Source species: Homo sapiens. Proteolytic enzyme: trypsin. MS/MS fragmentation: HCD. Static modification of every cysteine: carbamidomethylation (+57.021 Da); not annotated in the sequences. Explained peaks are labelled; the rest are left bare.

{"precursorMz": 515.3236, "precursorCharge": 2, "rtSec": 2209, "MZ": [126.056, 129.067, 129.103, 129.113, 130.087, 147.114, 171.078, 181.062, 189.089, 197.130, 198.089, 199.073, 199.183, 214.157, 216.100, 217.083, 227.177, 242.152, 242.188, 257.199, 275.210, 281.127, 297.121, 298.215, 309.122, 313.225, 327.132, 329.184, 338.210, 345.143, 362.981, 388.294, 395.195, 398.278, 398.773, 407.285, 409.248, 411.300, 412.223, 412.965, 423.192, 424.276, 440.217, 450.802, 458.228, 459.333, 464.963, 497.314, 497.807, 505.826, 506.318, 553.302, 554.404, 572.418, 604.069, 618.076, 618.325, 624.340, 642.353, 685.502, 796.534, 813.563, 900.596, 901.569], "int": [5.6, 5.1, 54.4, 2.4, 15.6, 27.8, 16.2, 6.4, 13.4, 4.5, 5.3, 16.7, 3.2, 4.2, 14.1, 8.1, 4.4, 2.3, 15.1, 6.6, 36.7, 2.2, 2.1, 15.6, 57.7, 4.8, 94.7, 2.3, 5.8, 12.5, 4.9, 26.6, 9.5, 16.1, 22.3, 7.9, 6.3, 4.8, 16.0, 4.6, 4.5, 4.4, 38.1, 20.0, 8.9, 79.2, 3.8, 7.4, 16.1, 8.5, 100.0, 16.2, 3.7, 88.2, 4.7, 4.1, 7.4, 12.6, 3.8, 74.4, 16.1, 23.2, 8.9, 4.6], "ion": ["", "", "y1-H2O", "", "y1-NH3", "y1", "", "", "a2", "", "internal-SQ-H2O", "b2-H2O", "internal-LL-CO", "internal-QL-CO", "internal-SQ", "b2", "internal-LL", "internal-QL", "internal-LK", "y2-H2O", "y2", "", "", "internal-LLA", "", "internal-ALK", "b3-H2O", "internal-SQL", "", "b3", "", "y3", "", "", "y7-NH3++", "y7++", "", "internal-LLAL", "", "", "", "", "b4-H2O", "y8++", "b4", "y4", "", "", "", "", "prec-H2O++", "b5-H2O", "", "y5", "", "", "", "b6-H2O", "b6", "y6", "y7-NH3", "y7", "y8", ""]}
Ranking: {"Q[Deamidated]SQLLALKK": 0.99}
Molecular formula: C46H84N12O14
Monoisotopic mass: 1028.6230 Da
Cleavages seen: 8 of 8
Taxon: Homo sapiens
Observed mass: 1028.633 Da
Stretches of unproven order: none